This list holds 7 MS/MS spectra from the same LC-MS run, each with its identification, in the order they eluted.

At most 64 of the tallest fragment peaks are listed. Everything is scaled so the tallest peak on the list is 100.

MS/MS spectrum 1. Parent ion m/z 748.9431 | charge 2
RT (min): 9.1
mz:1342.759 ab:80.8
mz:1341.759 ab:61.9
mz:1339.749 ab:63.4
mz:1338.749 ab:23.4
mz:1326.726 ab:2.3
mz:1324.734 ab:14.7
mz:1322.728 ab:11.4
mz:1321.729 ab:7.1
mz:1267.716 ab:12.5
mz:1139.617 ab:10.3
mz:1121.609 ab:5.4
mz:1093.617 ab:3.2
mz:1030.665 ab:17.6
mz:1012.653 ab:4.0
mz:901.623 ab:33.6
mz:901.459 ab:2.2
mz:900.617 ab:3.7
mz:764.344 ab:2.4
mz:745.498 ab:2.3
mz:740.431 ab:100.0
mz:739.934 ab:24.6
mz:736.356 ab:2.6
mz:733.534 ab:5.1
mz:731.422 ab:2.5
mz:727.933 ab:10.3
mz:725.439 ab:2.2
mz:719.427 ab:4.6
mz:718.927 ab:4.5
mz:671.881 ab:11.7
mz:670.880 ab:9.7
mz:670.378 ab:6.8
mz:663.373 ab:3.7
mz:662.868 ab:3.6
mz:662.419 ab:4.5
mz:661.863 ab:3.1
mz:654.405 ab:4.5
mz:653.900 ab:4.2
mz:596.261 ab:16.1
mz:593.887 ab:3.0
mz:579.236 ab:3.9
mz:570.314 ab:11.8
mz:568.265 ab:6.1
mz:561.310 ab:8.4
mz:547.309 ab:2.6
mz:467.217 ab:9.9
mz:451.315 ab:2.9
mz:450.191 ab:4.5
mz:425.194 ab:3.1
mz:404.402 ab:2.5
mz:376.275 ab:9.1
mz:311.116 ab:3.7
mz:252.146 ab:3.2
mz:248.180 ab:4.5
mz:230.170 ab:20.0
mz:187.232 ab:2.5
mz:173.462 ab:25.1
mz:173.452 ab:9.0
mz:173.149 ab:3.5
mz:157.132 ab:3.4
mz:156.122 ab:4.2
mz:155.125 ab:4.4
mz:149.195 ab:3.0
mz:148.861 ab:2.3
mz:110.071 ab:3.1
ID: [Acetyl]-MHREPAK[TMT6plex]K[TMT6plex] (99%)
Modified residues: acetylation on the N-terminus, a TMT 6/10/11-plex tag on K7 and a TMT 6/10/11-plex tag on K8
Share of listed intensity explained: 41%
Order taken from the database: P5-A6
Fragment ions: {"immonium H": 110.07, "tag ion": 230.17, "b2": 311.12, "y1": 376.28, "b3-NH3": 450.19, "y4^2": 451.32, "b3": 467.22, "b7^2": 561.31, "a4": 568.27, "b4-NH3": 579.24, "y6^2": 593.89, "b4": 596.26, "y7-NH3^2": 653.90, "y7-NH3^2 13C": 654.41, "y7^2": 662.42, "y2": 733.53, "a6": 736.36, "precursor-H2O^2": 739.93, "precursor-NH3^2": 740.43, "b6": 764.34, "y4": 901.62, "y5-H2O": 1012.65, "y5": 1030.67, "a7": 1093.62, "b7": 1121.61}

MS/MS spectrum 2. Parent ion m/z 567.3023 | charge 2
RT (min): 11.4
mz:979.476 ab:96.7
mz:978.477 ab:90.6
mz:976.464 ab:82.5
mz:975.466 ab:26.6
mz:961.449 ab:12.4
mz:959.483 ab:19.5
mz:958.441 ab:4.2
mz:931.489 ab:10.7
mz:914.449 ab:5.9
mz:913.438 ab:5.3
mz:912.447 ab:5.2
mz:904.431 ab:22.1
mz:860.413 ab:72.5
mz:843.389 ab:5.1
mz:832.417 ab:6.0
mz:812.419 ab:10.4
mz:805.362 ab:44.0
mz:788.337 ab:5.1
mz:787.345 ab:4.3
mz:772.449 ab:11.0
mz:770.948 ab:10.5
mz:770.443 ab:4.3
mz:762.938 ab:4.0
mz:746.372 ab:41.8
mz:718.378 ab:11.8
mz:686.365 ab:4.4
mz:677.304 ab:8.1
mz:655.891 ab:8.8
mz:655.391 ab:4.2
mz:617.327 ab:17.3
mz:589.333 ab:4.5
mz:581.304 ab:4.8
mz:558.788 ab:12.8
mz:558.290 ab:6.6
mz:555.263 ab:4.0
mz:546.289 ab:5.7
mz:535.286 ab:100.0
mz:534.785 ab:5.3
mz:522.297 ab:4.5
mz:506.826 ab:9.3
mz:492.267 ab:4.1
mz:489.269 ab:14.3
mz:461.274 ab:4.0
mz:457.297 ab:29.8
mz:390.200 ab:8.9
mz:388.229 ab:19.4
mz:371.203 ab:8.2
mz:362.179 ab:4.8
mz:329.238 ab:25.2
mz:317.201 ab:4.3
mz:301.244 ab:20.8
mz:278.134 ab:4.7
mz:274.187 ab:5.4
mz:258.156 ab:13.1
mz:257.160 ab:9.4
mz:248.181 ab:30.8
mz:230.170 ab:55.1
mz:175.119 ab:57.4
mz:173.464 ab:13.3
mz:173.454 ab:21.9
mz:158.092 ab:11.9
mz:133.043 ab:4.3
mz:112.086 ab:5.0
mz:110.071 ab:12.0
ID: [TMT6plex]-VQC[Carbamidomethyl]ENVR (99%)
Modified residues: a TMT 6/10/11-plex tag on the N-terminus and carbamidomethylation on C3
Share of listed intensity explained: 43%
Order taken from the database: none
Fragment ions: {"immonium R-NH3": 112.09, "immonium C(cam)": 133.04, "y1-NH3": 158.09, "y1": 175.12, "tag ion": 230.17, "y2-NH3": 257.16, "y2": 274.19, "a1": 301.24, "b1": 329.24, "y3-NH3": 371.20, "y3": 388.23, "b2": 457.30, "precursor-H2O^2": 558.29, "precursor-NH3^2": 558.79, "a3": 589.33, "b3": 617.33, "y5": 677.30, "a4": 718.38, "b4": 746.37, "y6-H2O": 787.35, "y6-NH3": 788.34, "y6": 805.36, "a5": 832.42, "b5-NH3": 843.39, "b5": 860.41, "a6": 931.49, "b6": 959.48}

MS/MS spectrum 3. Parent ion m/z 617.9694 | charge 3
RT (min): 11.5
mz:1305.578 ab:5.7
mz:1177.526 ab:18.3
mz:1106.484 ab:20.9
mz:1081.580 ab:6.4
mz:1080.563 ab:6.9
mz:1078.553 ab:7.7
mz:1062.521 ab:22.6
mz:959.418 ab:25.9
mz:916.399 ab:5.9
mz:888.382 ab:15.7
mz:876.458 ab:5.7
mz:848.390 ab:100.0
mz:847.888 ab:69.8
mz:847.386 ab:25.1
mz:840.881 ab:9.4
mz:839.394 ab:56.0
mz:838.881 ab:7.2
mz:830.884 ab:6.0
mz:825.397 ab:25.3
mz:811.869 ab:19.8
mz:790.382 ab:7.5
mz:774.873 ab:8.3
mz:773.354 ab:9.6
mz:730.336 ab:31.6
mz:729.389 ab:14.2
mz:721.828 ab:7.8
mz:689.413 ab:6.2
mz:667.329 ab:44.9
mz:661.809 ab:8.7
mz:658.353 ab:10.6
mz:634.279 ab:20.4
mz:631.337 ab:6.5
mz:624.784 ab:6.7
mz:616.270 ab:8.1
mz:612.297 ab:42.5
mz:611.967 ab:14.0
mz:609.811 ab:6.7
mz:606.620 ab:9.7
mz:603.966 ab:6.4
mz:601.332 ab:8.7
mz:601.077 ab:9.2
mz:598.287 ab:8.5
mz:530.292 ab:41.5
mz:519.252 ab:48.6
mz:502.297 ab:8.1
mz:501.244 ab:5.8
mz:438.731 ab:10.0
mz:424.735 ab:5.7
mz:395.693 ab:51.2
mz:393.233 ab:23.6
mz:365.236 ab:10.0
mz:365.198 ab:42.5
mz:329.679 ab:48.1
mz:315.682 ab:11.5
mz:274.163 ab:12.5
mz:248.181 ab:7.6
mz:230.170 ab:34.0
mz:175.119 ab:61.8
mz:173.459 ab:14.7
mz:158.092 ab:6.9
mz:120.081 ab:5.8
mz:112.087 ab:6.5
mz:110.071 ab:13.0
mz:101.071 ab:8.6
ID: [TMT6plex]-YHQAFADRDQSER (99%)
Modified residues: a TMT 6/10/11-plex tag on the N-terminus
Share of listed intensity explained: 68%
Order taken from the database: A6-D7, Q10-S11
Fragment ions: {"immonium Q": 101.07, "immonium H": 110.07, "immonium R-NH3": 112.09, "immonium F": 120.08, "y1-NH3": 158.09, "y1": 175.12, "tag ion": 230.17, "b3^2": 329.68, "b4^2": 365.20, "a1": 365.24, "b1": 393.23, "y6^2": 395.69, "b5^2": 438.73, "y4-H2O": 501.24, "a2": 502.30, "y4": 519.25, "b2": 530.29, "b8^2": 609.81, "precursor-H2O^3": 611.97, "precursor-NH3^3": 612.30, "y5-H2O": 616.27, "y5": 634.28, "b3": 658.35, "y11^2": 661.81, "b9^2": 667.33, "y12-NH3^2": 721.83, "b4": 729.39, "y12^2": 730.34, "y6-NH3": 773.35, "b11^2": 774.87, "y6": 790.38, "b12-NH3^2": 830.88, "b12^2": 839.39, "b5": 876.46, "y7-NH3": 888.38, "y8-NH3": 959.42, "b7": 1062.52, "y9-NH3": 1106.48, "y10-NH3": 1177.53, "y11-NH3": 1305.58}

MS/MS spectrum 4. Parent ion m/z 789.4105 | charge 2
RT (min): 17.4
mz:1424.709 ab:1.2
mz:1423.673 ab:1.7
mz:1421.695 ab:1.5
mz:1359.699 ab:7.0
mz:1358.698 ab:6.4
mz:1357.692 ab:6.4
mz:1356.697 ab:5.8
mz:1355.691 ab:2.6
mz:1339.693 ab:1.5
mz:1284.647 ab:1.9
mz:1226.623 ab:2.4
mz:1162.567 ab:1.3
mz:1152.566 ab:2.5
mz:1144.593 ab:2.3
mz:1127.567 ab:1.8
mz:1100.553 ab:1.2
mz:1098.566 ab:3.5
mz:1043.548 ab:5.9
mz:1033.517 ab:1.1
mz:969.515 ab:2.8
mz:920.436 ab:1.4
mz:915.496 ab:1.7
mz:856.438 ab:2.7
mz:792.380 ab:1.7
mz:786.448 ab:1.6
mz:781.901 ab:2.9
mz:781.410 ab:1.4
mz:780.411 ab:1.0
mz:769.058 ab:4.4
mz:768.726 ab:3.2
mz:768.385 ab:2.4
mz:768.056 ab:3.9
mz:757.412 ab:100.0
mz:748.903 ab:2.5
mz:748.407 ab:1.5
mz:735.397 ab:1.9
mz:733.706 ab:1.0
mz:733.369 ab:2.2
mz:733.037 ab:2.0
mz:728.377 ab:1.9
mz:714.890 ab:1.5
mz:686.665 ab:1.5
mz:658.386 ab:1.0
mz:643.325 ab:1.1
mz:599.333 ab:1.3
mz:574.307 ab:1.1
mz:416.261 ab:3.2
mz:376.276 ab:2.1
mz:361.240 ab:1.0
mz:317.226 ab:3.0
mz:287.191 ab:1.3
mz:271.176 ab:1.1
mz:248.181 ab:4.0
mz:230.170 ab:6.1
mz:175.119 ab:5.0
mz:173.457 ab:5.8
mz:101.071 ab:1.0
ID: [TMT6plex]-GM[Oxidation]TQEQLEQIR (90%)
Modified residues: a TMT 6/10/11-plex tag on the N-terminus and oxidation on M2
Share of listed intensity explained: 63%
Order taken from the database: Q9-I10
Fragment ions: {"immonium Q": 101.07, "y1": 175.12, "tag ion": 230.17, "y2-NH3": 271.18, "b1": 287.19, "y3": 416.26, "b4-CH4SO": 599.33, "y5": 658.39, "b5-CH4SO": 728.38, "precursor-CH4SO^2": 757.41, "precursor-H2O^2": 780.41, "y6": 786.45, "b5": 792.38, "b6-CH4SO": 856.44, "y7": 915.50, "b6": 920.44, "b7-CH4SO": 969.52, "b7": 1033.52, "y8": 1043.55, "b8-CH4SO": 1098.57, "y9-NH3": 1127.57, "y9": 1144.59, "b8": 1162.57, "b9-CH4SO": 1226.62}

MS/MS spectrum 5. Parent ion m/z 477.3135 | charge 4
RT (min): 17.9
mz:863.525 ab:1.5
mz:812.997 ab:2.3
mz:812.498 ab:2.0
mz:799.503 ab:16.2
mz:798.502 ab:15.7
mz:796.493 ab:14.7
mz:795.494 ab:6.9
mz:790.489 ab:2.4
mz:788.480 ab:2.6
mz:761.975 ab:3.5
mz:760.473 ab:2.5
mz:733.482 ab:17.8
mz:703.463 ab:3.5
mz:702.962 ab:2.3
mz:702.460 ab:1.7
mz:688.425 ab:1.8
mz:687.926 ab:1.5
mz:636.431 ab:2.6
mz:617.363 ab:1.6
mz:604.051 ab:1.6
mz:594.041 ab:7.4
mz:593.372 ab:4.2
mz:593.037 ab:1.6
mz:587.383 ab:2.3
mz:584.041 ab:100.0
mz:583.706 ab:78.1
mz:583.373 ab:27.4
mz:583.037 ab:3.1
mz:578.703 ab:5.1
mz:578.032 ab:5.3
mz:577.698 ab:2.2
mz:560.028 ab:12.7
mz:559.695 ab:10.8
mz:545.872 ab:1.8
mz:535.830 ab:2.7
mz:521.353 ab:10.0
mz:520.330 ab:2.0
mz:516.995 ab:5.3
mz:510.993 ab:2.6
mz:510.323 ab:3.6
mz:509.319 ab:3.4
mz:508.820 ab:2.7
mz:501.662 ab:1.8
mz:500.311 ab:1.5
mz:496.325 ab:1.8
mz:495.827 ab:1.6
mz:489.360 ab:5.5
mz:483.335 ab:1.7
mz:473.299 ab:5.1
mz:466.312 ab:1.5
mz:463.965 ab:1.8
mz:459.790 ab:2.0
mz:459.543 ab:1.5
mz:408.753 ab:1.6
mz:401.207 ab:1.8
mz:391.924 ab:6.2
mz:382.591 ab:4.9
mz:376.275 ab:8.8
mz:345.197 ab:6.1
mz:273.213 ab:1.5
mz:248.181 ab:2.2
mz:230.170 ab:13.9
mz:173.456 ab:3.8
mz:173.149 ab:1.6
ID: [TMT6plex]-DNK[TMT6plex]K[TMT6plex]PFIK[TMT6plex] (99%)
Modified residues: a TMT 6/10/11-plex tag on the N-terminus, a TMT 6/10/11-plex tag on K3, a TMT 6/10/11-plex tag on K4 and a TMT 6/10/11-plex tag on K8
Share of listed intensity explained: 18%
Order taken from the database: none
Fragment ions: {"tag ion": 230.17, "b1": 345.20, "y1": 376.28, "b4^3": 391.92, "b3^2": 408.75, "b6^3": 473.30, "y6^3": 483.34, "y2": 489.36, "b7^3": 510.99, "y7^3": 521.35, "y5^2": 545.87, "b4^2": 587.38, "y3": 636.43, "y4": 733.48}

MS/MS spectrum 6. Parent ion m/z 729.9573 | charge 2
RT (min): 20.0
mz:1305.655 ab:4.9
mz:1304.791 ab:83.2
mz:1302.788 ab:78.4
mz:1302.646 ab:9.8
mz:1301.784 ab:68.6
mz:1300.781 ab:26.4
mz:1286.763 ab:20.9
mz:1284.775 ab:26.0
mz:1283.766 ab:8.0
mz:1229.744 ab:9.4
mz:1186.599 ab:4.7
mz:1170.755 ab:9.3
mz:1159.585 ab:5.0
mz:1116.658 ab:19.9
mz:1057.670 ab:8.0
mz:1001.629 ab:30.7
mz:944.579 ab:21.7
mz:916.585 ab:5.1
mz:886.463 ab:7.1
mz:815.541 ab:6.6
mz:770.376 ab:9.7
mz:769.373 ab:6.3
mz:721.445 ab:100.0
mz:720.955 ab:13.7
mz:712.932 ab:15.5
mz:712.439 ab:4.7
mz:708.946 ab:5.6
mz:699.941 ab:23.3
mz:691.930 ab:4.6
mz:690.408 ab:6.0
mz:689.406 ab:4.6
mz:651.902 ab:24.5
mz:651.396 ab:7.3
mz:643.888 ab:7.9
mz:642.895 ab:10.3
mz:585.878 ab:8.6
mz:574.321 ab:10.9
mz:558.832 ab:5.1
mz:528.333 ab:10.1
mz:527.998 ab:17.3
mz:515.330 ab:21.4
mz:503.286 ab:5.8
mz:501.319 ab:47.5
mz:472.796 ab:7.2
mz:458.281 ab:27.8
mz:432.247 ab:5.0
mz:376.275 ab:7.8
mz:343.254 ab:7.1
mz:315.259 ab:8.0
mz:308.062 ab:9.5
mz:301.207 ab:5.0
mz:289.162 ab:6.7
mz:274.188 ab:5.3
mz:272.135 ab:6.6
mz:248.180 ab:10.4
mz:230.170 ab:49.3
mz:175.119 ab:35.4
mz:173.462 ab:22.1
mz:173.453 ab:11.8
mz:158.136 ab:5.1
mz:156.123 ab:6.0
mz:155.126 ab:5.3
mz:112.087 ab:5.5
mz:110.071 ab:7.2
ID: [TMT6plex]-IDK[TMT6plex]ELINR (99%)
Modified residues: a TMT 6/10/11-plex tag on the N-terminus and a TMT 6/10/11-plex tag on K3
Share of listed intensity explained: 43%
Order taken from the database: none
Fragment ions: {"immonium R-NH3": 112.09, "y1": 175.12, "tag ion": 230.17, "y2-NH3": 272.14, "y2": 289.16, "a1": 315.26, "b1": 343.25, "b2": 458.28, "b4^2": 472.80, "y6^2": 501.32, "y4": 515.33, "y7^2": 558.83, "b6^2": 585.88, "b7^2": 642.90, "precursor-H2O^2": 720.96, "precursor-NH3^2": 721.45, "b3": 815.54, "a4": 916.59, "b4": 944.58, "y6": 1001.63, "b5": 1057.67, "y7": 1116.66, "b6": 1170.76}

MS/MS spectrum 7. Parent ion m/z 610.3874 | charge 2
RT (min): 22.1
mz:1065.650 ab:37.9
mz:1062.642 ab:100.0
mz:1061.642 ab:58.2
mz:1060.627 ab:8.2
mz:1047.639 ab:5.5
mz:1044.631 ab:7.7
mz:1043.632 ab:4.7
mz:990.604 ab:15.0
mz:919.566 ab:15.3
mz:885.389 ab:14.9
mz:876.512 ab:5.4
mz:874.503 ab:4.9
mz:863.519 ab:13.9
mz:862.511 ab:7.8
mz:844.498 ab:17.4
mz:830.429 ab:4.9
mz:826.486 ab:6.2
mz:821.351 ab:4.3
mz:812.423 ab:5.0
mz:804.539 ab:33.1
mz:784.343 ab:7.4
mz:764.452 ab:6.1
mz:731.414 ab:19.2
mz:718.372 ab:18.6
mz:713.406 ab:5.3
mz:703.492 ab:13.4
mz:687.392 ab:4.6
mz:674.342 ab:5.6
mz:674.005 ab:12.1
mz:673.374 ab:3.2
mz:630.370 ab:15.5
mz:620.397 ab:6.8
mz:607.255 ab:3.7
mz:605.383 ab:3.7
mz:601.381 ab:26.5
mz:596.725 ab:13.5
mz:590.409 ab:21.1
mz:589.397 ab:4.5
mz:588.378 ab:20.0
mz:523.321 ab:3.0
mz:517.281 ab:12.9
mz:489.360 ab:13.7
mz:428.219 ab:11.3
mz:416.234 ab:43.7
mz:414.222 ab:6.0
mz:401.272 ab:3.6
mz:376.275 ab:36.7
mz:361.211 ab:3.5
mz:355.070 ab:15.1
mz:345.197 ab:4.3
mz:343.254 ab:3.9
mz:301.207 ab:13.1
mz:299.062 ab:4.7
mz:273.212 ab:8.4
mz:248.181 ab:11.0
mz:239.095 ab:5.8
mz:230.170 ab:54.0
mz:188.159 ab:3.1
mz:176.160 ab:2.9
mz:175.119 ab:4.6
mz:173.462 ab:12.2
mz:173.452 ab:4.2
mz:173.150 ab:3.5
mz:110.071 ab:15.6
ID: [TMT6plex]-ADTLTLK[TMT6plex] (99%)
Modified residues: a TMT 6/10/11-plex tag on the N-terminus and a TMT 6/10/11-plex tag on K7
Share of listed intensity explained: 40%
Order taken from the database: none
Fragment ions: {"tag ion": 230.17, "a1": 273.21, "b1": 301.21, "y1": 376.28, "b2": 416.23, "y2": 489.36, "b3": 517.28, "y3": 590.41, "precursor-H2O^2": 601.38, "b4": 630.37, "y4": 703.49, "b5-H2O": 713.41, "b5": 731.41, "y5": 804.54, "b6-H2O": 826.49, "b6": 844.50, "y6": 919.57}
Probably co-isolated: [TMT6plex]-YGGPNHIVGSPFK[TMT6plex], charge 3, m/z 611.01; its peaks: y3 620.40, b5 718.37, y5 764.45, y6 863.52

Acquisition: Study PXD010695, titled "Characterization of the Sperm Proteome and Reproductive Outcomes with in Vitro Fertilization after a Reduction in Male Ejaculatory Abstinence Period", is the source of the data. The sample derives from Homo sapiens. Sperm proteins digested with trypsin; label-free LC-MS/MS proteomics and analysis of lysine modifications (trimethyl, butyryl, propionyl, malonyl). Sample details: material: sperm from semen; clinical group: normal. Protein digestion was performed with trypsin. The instrument in this experiment was Orbitrap Fusion; ions were fragmented by HCD.